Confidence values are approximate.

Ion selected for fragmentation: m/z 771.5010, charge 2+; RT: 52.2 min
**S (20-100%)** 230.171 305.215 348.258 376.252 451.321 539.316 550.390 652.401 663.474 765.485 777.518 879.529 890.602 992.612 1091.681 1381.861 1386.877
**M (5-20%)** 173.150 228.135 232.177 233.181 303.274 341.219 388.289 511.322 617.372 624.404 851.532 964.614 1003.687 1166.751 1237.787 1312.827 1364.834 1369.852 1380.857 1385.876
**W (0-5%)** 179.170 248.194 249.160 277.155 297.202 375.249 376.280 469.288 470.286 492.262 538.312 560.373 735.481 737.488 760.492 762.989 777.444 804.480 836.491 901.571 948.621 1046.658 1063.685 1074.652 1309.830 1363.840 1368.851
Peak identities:
451.32,y1
550.39,y2
663.47,y3
777.52,y4
890.60,y5
1003.69,y6
1166.75,y7
376.25,b1
539.32,b2
652.40,b3
765.49,b4
879.53,b5
992.61,b6
1091.68,b7
760.49,y4-17
1074.65,b7-17
348.26,a1
511.32,a2
624.40,a3
737.49,a4
851.53,a5
964.61,a6
1063.69,a7
762.99,precursor-17(2+)
228.14,int. LN
249.16,int. YI-28
277.16,int. YI
341.22,int. ILN
305.22,cleaved tag
Sequences that fit:
1. (tmtpro)-AYILNLVK(tmtpro) | confident, 99%
Elemental formula: C61[13C]14H126N12[15N]4O17 | Bond coverage: 7 of 7 | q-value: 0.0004 | Protein: T-complex protein 1 subunit delta (CCT4, P50991) | Location: 281-288 | Species: Homo sapiens | Residues the ladder does not order: none

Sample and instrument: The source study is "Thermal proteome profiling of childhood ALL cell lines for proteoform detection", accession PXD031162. organism=Homo sapiens. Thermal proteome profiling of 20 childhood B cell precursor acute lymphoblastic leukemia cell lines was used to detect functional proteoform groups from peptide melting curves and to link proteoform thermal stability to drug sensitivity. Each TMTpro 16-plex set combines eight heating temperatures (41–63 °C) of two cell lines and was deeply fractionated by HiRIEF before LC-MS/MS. Recorded for this sample: material: cells; health: childhood B cell precursor acute lymphoblastic leukemia; extract: soluble protein after heat treatment; fraction: 56. Digestion protease: trypsin. Spectra from Q Exactive HF, fragmentation method HCD.